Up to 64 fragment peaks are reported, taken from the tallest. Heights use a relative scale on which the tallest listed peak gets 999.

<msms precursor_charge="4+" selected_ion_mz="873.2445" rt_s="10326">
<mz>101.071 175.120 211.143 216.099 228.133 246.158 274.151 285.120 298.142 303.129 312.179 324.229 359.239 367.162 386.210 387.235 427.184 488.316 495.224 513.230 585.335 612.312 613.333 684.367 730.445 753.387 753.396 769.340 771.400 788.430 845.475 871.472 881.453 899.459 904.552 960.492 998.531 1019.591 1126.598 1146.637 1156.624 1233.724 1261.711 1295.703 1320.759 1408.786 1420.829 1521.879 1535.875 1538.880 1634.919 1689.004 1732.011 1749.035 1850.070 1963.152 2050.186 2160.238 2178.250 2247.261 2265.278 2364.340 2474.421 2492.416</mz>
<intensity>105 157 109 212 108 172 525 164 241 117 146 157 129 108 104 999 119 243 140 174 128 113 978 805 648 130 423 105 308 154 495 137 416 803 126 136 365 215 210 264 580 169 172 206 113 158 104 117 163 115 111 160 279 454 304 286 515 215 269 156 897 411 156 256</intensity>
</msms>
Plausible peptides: {"[iTRAQ4plex]-EIPEASQVQVSQSLTPLLIRPVDDLELTVR": "99%"}
Monoisotopic mass: 3488.9212 Da
Matched intensity: 82%
Bond coverage: 21 of 29
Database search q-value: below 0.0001
Precursor neutral mass: 3488.949 Da
Residues the ladder does not order: P3-E4, S11-Q12, P16-L17, P21-V22, L25-E26, L27-V29
Interpreted peaks: immonium Q at 101.071; y1 at 175.120; int IP at 211.143; int SQ at 216.099; int QV at 228.133; a1 at 246.158; b1 at 274.151; int SQS-H2O at 285.120; int SQS at 303.129; int PLL at 324.229; a2 at 359.239; b2 at 387.235; int PVDD at 427.184; y4 at 488.316; int PEASQ at 513.230; a4 at 585.335; b4 at 613.333; b5 at 684.367; y6 at 730.445; b6-H2O at 753.387; b6 at 771.400; y7 at 845.475; b7-H2O at 881.453; b7 at 899.459; y8 at 960.492; b8 at 998.531; b9 at 1126.598; y10 at 1156.624; y11-NH3 at 1295.703; y12-NH3 at 1408.786; y13-NH3 at 1521.879; y13 at 1538.880; y14-NH3 at 1634.919; y15-NH3 at 1732.011; y15 at 1749.035; y16 at 1850.070; y17 at 1963.152; y18 at 2050.186; b19-H2O at 2160.238; b19 at 2178.250; y20-H2O at 2247.261; y20 at 2265.278; y21 at 2364.340; y22-H2O at 2474.421; y22 at 2492.416

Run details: Sample from Acidithiobacillus ferrooxidans ATCC 53993. Experimental condition: strain: ATCC 53993; material: cells; itraq mix: control (114), adapted to 100 mM CdSO4 (115), 60 min shock in 75 mM CdSO4 (116). The peptides come from proteins digested with trypsin. The experiment used TripleTOF 5600 as its mass spectrometer.